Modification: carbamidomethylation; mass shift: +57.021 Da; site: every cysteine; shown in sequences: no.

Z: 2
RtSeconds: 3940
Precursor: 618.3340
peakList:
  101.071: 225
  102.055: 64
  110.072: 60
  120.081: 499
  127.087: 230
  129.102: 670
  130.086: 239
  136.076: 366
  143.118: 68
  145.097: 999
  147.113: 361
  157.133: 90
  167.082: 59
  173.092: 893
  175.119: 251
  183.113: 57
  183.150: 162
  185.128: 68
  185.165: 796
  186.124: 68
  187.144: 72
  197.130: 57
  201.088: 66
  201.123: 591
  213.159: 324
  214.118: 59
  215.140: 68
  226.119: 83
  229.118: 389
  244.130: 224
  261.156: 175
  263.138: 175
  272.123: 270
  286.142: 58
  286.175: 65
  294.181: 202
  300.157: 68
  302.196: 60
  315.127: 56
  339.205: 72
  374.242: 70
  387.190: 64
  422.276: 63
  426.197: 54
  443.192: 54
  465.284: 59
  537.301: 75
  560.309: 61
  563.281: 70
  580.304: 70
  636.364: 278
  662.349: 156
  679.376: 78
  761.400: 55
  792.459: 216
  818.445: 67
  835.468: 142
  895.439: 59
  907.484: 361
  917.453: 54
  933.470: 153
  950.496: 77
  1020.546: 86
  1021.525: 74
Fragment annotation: 120.08 F immonium, 129.10 y1-H2O, 130.09 y1-NH3, 145.10 a2, 147.11 y1, 173.09 b2, 272.12 int. DGV, 286.14 int. IDG, 286.18 b3, 294.18 y2, 300.16 int. AID, 465.28 y3, 563.28 y4-NH3, 580.30 y4, 662.35 y5-NH3, 679.38 y5, 818.45 y7-NH3, 835.47 y7, 933.47 y8-NH3, 950.50 y8
Leading candidate: TAIDGVVDK[Carbamyl]FK 85%
Formula: C55H90N14O18
Theoretical neutral mass: 1234.6558 Da
Precursor mass error: -1.9 ppm
Share of listed intensity explained: 44%
Cleavages seen: 8 of 10
From protein: succinate dehydrogenase (PTTT1_LOCUS43282, A0A8J9SUC5)
Organism: Phaeodactylum tricornutum
Neutral mass: 1234.653 Da
Order taken from the database: T1-A2, G5-V6

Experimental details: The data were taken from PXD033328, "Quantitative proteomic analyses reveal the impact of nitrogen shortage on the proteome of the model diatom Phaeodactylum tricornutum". The biological material was derived from Phaeodactylum tricornutum. Digestion: trypsin. Instrument used: Q Exactive HF. Fragmentation used: HCD.